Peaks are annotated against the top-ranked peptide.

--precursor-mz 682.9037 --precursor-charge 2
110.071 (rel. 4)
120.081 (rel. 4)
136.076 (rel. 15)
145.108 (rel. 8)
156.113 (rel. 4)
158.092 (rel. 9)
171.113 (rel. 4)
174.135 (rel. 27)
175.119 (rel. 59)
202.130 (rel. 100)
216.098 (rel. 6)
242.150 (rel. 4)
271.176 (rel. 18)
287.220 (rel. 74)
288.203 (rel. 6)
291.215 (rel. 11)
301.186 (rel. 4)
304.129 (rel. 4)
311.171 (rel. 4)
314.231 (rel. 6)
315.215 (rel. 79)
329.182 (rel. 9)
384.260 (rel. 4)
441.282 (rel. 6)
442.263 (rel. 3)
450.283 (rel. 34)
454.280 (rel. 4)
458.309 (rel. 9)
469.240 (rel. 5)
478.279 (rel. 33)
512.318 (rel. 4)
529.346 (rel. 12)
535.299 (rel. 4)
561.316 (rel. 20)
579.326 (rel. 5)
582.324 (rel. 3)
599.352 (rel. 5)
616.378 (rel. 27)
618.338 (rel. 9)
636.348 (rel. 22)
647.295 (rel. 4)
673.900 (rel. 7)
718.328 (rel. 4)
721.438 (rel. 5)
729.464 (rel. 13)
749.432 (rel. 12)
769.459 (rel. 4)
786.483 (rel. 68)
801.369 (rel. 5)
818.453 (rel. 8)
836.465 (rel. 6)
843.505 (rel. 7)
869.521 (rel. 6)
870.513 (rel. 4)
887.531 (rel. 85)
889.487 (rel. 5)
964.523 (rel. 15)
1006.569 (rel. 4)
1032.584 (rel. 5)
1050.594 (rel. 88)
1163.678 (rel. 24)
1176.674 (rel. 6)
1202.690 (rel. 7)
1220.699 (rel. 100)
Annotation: imm Y 136.076, whole tag 145.108, y(1)-NH3 158.092, internal-GL 171.113, a(1) 174.135, y(1) 175.119, b(1) 202.130, internal-SAG 216.098, internal-AGL 242.150, y(2)-NH3 271.176, a(2) 287.220, y(2) 288.203, b(2) 315.215, internal-GLSA 329.182, y(3)-NH3 384.260, y(4)-NH3 441.282, a(3) 450.283, y(4) 458.309, b(3) 478.279, y(5)-NH3 512.318, y(5) 529.346, b(4)-H2O 561.316, b(4) 579.326, y(6)-NH3 599.352, y(6) 616.378, b(5)-H2O 618.338, b(5) 636.348, precursor-H2O++ 673.900, a(6) 721.438, y(7) 729.464, b(6) 749.432, y(8)-NH3 769.459, y(8) 786.483, b(7)-H2O 818.453, b(7) 836.465, y(9)-H2O 869.521, y(9)-NH3 870.513, y(9) 887.531, b(8)-H2O 889.487, b(9) 964.523, y(10)-H2O 1032.584, y(10) 1050.594, y(11) 1163.678
Top hit: [iTRAQ4plex]-GIYTGLSAGLLR
Conf.: 99%
Close rivals: none in contention
Modifications: an iTRAQ 4-plex tag on the N-terminus | Chemical formula: C59[13C]3H105N16[15N]O17 | Monoisotopic mass: 1363.7945 Da | Error: -1.2 ppm | Matched intensity: 83% | Bonds covered: 11 of 11 | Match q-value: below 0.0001

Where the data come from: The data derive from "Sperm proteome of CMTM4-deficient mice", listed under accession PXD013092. Material from Mus musculus was analysed. Experimental condition: material: sperm; itraq mix: Cmtm4 knockout and wild type. The digesting enzyme was trypsin. Instrument used: Q Exactive.